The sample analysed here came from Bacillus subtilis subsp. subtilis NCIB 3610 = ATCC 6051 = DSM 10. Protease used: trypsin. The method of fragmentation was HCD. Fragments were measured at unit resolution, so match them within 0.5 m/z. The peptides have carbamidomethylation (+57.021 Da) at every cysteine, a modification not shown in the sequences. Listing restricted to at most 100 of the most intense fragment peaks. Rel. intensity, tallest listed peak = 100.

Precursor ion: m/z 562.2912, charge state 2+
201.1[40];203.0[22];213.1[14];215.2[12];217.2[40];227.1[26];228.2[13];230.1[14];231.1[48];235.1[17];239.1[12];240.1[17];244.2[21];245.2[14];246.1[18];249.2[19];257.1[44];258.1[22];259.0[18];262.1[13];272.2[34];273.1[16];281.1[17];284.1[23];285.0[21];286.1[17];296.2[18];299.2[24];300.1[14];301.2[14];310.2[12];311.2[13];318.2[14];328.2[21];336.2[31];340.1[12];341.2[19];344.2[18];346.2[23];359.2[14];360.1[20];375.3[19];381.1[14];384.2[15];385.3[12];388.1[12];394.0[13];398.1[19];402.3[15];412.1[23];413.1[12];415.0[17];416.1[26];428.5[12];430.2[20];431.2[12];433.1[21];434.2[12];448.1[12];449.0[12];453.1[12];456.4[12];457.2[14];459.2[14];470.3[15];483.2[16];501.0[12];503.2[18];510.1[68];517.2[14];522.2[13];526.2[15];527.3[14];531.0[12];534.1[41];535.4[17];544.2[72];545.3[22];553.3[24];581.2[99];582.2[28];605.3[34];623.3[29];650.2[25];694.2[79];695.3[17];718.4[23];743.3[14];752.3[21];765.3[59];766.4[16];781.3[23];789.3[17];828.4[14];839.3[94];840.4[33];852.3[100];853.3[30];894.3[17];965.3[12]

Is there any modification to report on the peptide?
Nope.

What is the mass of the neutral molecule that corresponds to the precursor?
Neutral mass: 1122.568 Da; formula: (m/z − 1.00728) × 2.

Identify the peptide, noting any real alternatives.
TGLSALAGYDR
Conf.: secure

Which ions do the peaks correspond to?
852.3 (y8) | 581.2 (y5) | 694.2 (y6) | 510.1 (y4) | 765.3 (y7) | 272.2 (b3) | 853.3 (y8 iso1) | 582.2 (y5 iso1) | 553.3 (prec-H2O++) | 412.1 (b5-H2O) | 430.2 (b5) | 341.2 (b4-H2O) | 695.3 (y6 iso1) | 766.4 (y7 iso1) | 359.2 (b4) | 965.3 (y9) | 453.1 (y3)

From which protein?
Citrate/2-methylcitrate synthase (mmgD, P45858), residues 101 to 111.

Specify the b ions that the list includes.
b3, b4 and b5.